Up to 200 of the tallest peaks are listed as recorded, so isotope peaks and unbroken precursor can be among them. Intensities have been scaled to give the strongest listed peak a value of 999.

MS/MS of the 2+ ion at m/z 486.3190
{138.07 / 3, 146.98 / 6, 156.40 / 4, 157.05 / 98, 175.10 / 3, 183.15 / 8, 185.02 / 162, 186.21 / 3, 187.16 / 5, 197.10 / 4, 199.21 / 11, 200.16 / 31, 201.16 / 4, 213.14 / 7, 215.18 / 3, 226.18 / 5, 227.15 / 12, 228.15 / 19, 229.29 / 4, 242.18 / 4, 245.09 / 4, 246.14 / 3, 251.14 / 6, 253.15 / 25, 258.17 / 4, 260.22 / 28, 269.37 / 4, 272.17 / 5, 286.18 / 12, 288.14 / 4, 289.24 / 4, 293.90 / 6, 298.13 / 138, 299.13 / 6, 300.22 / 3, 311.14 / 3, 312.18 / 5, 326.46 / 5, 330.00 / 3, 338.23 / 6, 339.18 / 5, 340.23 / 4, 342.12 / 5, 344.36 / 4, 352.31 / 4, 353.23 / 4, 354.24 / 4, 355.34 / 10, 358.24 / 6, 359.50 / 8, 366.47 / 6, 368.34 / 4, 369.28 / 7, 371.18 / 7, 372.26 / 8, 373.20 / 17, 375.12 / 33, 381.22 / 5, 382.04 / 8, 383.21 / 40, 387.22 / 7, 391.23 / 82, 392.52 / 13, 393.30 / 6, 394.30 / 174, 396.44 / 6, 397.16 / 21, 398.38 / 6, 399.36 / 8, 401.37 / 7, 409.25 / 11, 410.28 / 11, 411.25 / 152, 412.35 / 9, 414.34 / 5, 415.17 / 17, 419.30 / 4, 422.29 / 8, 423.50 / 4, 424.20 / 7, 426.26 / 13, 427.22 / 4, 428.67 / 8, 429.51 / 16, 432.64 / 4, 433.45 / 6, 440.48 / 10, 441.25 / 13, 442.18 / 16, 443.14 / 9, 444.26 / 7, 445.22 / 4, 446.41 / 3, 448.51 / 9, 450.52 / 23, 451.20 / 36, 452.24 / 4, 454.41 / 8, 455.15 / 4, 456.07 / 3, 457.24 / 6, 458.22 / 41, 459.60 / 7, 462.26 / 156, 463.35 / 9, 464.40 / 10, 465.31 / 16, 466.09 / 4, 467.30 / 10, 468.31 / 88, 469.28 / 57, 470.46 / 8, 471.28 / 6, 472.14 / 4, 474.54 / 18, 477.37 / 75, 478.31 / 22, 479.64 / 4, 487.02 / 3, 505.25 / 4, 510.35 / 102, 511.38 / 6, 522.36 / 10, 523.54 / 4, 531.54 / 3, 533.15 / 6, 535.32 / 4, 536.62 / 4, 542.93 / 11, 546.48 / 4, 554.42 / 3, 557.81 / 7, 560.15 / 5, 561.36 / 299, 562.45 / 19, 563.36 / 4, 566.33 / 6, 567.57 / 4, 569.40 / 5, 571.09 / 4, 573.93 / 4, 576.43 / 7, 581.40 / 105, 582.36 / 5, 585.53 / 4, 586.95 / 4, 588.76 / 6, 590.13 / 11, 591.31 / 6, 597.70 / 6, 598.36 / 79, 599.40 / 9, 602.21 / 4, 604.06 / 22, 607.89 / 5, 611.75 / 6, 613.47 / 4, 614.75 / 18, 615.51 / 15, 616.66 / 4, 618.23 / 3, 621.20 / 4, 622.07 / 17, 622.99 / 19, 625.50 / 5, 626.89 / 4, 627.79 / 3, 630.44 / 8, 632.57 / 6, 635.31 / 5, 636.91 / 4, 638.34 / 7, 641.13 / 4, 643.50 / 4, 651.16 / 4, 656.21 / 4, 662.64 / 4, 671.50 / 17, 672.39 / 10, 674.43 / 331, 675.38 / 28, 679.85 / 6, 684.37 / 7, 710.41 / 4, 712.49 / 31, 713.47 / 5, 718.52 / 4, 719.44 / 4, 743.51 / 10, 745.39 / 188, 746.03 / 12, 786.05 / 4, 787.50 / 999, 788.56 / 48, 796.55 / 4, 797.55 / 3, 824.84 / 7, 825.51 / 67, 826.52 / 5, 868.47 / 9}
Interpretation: AILLVAMLK
Estimated probability: 99%
Alternatives: none found
Modifications: none; Calculated monoisotopic mass: 970.6249 Da; Intensity explained: 65%; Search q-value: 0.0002; Neutral mass: 970.623 Da
Annotation: a2 157.05, b2 185.02, y2 260.22, b3 298.13, a4 383.21, y3 391.23, y7++ or b4-NH3 394.30, b4 411.25, b4 isotope 412.35, y4 462.26, y4 isotope 463.35, precursor-H2O++ 477.37, b5 510.35, b5 isotope 511.38, y5 561.36, y5 isotope 562.45, b6 581.40, b6 isotope 582.36, y6 674.43, y6 isotope 675.38, b7 712.49, b7 isotope 713.47, y7 787.50, y7 isotope 788.56, b8 825.51, b8 isotope 826.52

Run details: Sample details: run type: fraction series; organism: Methanosaeta and Candidatus Velamenicoccus archaeovorus (enrichment culture); material: cells; medium: methanogenic medium with limonene as carbon source; extract: 10 000 S pellet (10kS cells); fraction: gel slice 04. Protease used: trypsin. These are CID spectra acquired on LTQ Orbitrap Velos. MS2 resolution: low (0.5 m/z tolerance).